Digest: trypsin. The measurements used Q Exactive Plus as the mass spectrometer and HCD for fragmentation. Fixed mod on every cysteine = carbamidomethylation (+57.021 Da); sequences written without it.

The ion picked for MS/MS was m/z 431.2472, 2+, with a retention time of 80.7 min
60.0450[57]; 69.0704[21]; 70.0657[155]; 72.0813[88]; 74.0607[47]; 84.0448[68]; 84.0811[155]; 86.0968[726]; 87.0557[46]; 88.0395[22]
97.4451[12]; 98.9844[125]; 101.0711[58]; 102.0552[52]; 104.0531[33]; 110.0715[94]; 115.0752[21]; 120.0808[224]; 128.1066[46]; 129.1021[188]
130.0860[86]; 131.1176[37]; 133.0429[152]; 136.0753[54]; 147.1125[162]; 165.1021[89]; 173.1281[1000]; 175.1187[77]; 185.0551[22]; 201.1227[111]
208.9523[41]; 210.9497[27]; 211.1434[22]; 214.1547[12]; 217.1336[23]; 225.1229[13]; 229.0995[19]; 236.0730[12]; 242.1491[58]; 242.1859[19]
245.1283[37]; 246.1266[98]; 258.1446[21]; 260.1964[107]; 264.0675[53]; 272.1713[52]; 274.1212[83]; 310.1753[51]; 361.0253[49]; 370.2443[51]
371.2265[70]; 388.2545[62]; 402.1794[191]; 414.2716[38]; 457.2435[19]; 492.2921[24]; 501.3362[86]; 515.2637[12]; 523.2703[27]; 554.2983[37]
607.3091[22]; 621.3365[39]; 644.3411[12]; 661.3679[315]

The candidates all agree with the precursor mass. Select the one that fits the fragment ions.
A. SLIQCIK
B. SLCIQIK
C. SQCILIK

Answer: B
Count the b and y ions that match: 4 for A, 6 for B and 2 for C.

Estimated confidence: 99%
Assignments: 173.1281 (a2), 86.0968 (L/I immonium), 661.3679 (y5), 402.1794 (internal CIQ), 129.1021 (y1-H2O), 147.1125 (y1), 84.0811 (K-NH3 immonium), 133.0429 (C(cam) immonium), 201.1227 (b2), 260.1964 (y2), 246.1266 (internal LC-CO), 130.0860 (y1-NH3), 501.3362 (y4), 274.1212 (internal LC), 371.2265 (y3-NH3), 84.0448 (Q-NH3 immonium), 388.2545 (y3), 242.1491 (internal IQ), 101.0711 (Q immonium), 60.0450 (a1), 370.2443 (y3-H2O), 242.1859 (y2-H2O), 515.2637 (internal LCIQ), 214.1547 (internal IQ-CO), 644.3411 (y5-NH3)